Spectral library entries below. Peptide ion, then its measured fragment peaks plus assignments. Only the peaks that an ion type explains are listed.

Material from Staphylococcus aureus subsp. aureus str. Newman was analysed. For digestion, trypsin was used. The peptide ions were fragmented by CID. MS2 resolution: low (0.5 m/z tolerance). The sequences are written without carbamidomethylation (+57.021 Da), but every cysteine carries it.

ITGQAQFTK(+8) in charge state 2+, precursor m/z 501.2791
215.12 13 b2
254.23 3 b3-H2O
256.24 3 y2
400.28 4 b4
403.31 8 y3
444.67 18 y8²⁺
471.37 6 b5
492.11 100 precursor-H2O²⁺
531.44 9 y4
599.43 5 b6
602.43 17 y5
730.48 4 y6
770.47 4 y7-NH3
787.53 89 y7
788.37 3 y7+i
888.55 19 y8
Confidence: 99%